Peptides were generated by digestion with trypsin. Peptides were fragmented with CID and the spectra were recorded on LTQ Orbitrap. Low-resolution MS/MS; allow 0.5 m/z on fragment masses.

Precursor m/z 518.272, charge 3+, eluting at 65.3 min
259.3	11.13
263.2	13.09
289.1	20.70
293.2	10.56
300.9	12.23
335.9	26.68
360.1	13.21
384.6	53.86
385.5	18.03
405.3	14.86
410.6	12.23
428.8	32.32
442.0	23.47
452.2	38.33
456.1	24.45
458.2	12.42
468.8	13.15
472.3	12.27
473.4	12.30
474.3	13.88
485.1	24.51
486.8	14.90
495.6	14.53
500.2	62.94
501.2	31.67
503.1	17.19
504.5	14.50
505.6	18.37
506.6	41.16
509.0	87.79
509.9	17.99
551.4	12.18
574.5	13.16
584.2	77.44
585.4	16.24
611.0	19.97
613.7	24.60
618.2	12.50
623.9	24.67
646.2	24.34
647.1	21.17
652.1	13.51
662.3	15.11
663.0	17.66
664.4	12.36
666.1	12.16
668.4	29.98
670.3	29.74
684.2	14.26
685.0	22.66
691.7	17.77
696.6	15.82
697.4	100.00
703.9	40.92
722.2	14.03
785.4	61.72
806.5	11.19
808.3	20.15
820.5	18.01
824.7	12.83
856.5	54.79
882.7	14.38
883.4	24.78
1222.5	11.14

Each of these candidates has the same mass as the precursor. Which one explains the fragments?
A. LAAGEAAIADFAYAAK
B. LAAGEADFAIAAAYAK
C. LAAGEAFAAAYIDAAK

A fits best. Matched b and y fragment ions: 13 for A, 3 for B and 4 for C.

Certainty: confident, 99%
Peak identities: 289.1 = y3; 384.6 = b9 2+; 428.8 = y8 2+; 452.2 = y4; 485.1 = y9 2+; 551.4 = b12 2+; 584.2 = b7; 585.4 = b7 13C; 623.9 = b13-H2O 2+; 668.4 = b14 2+; 670.3 = y6; 685.0 = y14 2+; 697.4 = b8; 703.9 = b15 2+; 785.4 = y7; 856.5 = y8; 883.4 = b10